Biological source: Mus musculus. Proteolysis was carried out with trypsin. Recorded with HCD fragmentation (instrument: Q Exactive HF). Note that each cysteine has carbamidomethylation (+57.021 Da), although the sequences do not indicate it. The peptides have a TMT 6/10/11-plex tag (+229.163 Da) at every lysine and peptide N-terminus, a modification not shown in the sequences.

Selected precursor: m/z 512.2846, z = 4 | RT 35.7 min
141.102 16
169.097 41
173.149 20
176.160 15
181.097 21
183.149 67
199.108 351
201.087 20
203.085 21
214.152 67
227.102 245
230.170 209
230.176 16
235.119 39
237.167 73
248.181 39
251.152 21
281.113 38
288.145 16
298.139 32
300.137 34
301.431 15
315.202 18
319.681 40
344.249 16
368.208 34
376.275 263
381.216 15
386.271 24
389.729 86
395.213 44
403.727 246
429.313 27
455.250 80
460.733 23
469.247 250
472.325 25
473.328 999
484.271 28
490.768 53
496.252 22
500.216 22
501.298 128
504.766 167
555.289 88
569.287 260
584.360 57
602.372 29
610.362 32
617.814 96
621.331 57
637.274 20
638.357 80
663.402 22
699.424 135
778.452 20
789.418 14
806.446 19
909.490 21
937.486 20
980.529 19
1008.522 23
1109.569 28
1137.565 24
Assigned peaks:
376.275  y1 +K
473.328  y2 +P
237.167  y2^2
602.372  y3 +E
699.424  y4 +P
386.271  b1 +R
501.298  b2 +D
251.152  b2^2
638.357  b3 +H
319.681  b3^2
368.208  b4^2 +P
806.446  b5 +A
403.727  b5^2
937.486  b6 +M
469.247  b6^2
1008.522  b7 +A
504.766  b7^2
1137.565  b8 +E
569.287  b8^2
617.814  b9^2 +P
584.360  y3-H2O
484.271  b2-NH3
621.331  b3-NH3
789.418  b5-NH3
395.213  b5-NH3^2
460.733  b6-NH3^2
496.252  b7-NH3^2
610.362  a3
778.452  a5
909.490  a6
980.529  a7
1109.569  a8
141.102  int PA-CO
169.097  int PA
199.108  int EP-CO
201.087  int AE
203.085  int AM
227.102  int EP
235.119  int HP
298.139  int AEP
300.137  int PAM
500.216  int PAMAE
230.170  intact tag
Putative IDs:
- RDHPAMAEPLPEPK (prob. 99%)
Elemental formula: C85[13C]8H150N22[15N]2O25S | Calculated mass: 2045.1134 Da | Precursor error: -2.0 ppm | Backbone bonds with an ion: 13 of 13 | Protein match: Ras/Rap GTPase-activating protein SynGAP (Syngap1, F6SEU4) | Organism: Mus musculus | Residues the ladder does not order: none